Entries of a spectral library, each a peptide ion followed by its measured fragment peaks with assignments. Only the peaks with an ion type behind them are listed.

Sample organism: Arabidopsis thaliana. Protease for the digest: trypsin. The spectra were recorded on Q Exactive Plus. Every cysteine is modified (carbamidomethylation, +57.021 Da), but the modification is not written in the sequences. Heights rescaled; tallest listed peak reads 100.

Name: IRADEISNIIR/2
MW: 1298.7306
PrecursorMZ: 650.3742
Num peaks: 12
102.0554 16 imm E
158.0917 12 y(1)-NH3
175.1188 100 y(1)
253.1673 25 b(2)-NH3
456.2592 25 b(4)
585.3052 13 b(5)
641.8603 11 prec-NH3++
715.4468 11 y(6)
844.4841 23 y(7)
899.4560 15 b(8)
1012.5391 13 b(9)
1030.5609 26 y(9)
Certainty: firm, 99%